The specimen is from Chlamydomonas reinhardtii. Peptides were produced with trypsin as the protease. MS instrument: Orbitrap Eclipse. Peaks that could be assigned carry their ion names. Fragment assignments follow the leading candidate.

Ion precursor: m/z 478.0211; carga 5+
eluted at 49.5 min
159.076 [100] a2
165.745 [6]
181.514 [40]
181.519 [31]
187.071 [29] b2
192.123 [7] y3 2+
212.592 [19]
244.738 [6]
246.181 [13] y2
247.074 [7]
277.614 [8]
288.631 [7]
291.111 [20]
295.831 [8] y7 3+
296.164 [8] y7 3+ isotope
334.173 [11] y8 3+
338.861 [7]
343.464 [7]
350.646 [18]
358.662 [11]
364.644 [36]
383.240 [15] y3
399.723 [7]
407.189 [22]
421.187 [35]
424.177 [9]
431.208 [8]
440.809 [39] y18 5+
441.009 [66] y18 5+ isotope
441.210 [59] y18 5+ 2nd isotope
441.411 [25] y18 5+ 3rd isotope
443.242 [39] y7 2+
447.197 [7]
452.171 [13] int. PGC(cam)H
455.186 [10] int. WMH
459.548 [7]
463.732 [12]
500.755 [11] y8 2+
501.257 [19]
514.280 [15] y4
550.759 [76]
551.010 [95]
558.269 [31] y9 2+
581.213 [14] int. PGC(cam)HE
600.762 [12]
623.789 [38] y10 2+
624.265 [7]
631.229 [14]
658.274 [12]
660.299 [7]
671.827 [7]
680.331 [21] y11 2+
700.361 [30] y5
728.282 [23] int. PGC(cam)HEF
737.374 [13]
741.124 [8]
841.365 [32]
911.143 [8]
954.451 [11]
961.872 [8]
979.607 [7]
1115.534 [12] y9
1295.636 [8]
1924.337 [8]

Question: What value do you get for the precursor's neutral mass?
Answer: Subtract 1.00728 from the m/z and multiply the result by 5: 2385.069 Da.

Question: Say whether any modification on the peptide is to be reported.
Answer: Yes. Reportable: carbamidomethylation on C5.

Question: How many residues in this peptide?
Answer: Its length is 20 residues.

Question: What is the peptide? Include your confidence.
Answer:
* DAPGC(cam)HEFLLMDDGKWMHVK [almost certain, 99%]